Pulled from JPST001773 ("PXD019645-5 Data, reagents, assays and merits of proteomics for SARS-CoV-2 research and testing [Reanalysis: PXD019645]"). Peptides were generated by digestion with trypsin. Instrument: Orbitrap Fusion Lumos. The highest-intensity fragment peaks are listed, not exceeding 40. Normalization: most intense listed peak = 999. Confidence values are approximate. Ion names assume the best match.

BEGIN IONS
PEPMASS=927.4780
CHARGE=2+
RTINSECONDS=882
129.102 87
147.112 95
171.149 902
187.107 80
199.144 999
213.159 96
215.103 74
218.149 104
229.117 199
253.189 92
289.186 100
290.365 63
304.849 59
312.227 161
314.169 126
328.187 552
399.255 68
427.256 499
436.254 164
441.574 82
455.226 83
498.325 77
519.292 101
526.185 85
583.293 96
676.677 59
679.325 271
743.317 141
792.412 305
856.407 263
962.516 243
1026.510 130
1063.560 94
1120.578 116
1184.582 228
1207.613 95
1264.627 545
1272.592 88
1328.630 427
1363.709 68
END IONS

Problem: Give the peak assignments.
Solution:
129.10,y1-H2O
147.11,y1
171.15,a2
187.11,int. DV-CO
199.14,b2
213.16,int. VL
215.10,int. DV
218.15,y2
229.12,int. LD
289.19,y3
312.23,b3
328.19,int. VLD
427.26,b4
436.25,y4
519.29,y5-CH4SO
583.29,y5
679.33,y6-CH4SO
743.32,y6
856.41,y7
962.52,y9-CH4SO
1026.51,y9
1063.56,y10-CH4SO
1120.58,y11-CH4SO
1184.58,y11
1207.61,y12-CH4SO
1264.63,y13-CH4SO
1328.63,y13
1363.71,y14-CH4SO

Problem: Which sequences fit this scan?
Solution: VVLDVGSGTGILC[Carbamidomethyl]M[Oxidation]FAAK
Est. probability: 99%

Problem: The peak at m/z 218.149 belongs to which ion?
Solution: It is y2 at m/z 218.149: the last 2 residues (AK), charge 1+.

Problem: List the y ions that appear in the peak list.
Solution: y1, y2, y3, y4, y5, y6, y7, y9, y11 and y13.

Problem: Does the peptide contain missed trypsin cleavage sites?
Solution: None were missed.

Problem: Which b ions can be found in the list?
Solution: b2, b3 and b4.